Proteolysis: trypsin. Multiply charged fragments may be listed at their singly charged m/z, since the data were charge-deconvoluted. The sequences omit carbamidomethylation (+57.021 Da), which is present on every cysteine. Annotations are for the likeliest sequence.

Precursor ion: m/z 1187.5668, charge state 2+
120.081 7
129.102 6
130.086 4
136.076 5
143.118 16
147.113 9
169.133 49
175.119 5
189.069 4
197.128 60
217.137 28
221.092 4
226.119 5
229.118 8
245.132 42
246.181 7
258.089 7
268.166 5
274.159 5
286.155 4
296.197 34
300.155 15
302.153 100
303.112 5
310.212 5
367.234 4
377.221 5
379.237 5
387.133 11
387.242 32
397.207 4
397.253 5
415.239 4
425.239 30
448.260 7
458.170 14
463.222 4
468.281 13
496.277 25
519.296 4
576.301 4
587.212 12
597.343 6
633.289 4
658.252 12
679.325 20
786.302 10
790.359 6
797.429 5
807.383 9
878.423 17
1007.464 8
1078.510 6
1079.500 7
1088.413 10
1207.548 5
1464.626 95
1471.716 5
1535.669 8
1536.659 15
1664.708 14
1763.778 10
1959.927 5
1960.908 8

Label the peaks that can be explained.
147.11 y1 +K; 246.18 y2 +V; 377.22 y3 +M; 448.26 y4 +A; 519.30 y5 +A; 679.33 y6 +C; 807.38 y7 +Q; 878.42 y8 +A; 1007.46 y9 +E; 1078.51 y10 +A; 1207.55 y11 +E; 1464.63 y13 +PC; 1535.67 y14 +A; 1664.71 y15 +E; 1763.78 y16 +V; 245.13 b2 +LM; 302.15 b3 +G; 415.24 b4 +I; 129.10 y1-H2O; 130.09 y1-NH3; 790.36 y7-NH3; 217.14 a2; 274.16 a3; 387.24 a4; 169.13 int. PV-CO; 189.07 int. MG; 197.13 int. PV; 229.12 int. VE; 258.09 int. PC; 268.17 int. GIP; 296.20 int. PVV; 300.16 int. VEA; 303.11 int. CAA; 310.21 int. IPV; 367.23 int. GIPV; 387.13 int. PCE; 397.21 int. VEAP; 425.24 int. PVVE; 458.17 int. EAPC; 496.28 int. PVVEA; 587.21 int. PCEAE; 658.25 int. PCEAEA

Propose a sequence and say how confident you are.
1. LMGIPVVEAPCEAEAQCAAMVK - almost certain

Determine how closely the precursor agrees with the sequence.
The mass error is -0.4 ppm, as the calculated m/z is 1187.5673.

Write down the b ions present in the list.
b2, b3 and b4.

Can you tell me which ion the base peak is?
The ion b3 accounts for m/z 302.153: the first 3 residues (LMG), charge 1+.

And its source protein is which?
Flap endonuclease 1 (LOC118277548, A0A2H1V8V8, Spodoptera frugiperda), residues 147 to 168.